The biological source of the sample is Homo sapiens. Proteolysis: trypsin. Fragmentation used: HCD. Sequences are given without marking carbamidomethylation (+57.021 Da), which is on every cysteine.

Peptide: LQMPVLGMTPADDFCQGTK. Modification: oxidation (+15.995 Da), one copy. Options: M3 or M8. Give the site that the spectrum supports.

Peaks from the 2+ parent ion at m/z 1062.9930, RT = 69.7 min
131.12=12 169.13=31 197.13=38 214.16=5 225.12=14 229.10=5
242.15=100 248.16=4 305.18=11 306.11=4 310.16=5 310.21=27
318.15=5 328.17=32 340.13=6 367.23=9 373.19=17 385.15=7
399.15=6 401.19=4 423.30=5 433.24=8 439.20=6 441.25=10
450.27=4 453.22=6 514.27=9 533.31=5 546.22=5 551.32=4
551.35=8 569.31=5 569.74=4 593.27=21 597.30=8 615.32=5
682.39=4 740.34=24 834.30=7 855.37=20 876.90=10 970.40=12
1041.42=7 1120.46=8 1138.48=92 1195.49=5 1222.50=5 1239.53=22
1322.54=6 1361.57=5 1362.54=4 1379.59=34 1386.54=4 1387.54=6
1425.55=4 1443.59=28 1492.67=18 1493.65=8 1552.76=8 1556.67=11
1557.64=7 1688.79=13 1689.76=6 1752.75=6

M8 is the site: LQMPVLGM[+15.9949]TPADDFCQGTK. The fragment evidence, b3 at 373.19, y13 at 1443.59 and y14 at 1556.67, agrees with M8 but not with M3.

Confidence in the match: 0.99
Assigned peaks: 248.16 = y2; 305.18 = y3; 433.24 = y4; 593.27 = y5; 740.34 = y6; 855.37 = y7; 970.40 = y8; 1138.48 = y10; 569.74 = y10²⁺; 1239.53 = y11; 1443.59 = y13; 1556.67 = y14; 876.90 = y16²⁺; 242.15 = b2; 373.19 = b3; 569.31 = b5; 682.39 = b6; 1222.50 = y11-NH3; 1379.59 = y13-CH4SO; 1492.67 = y14-CH4SO; 1688.79 = y16-CH4SO; 225.12 = b2-NH3; 453.22 = b4-NH3; 214.16 = a2; 169.13 = internal-PV-CO; 197.13 = internal-PV; 229.10 = internal-MP; 306.11 = internal-GM[+15.9949]T; 310.21 = internal-PVL; 318.15 = internal-LGM[+15.9949]; 328.17 = internal-MPV; 367.23 = internal-PVLG; 399.15 = internal-PADD; 441.25 = internal-MPVL; 514.27 = internal-PVLGM[+15.9949]; 546.22 = internal-PADDF; 615.32 = internal-PVLGM[+15.9949]T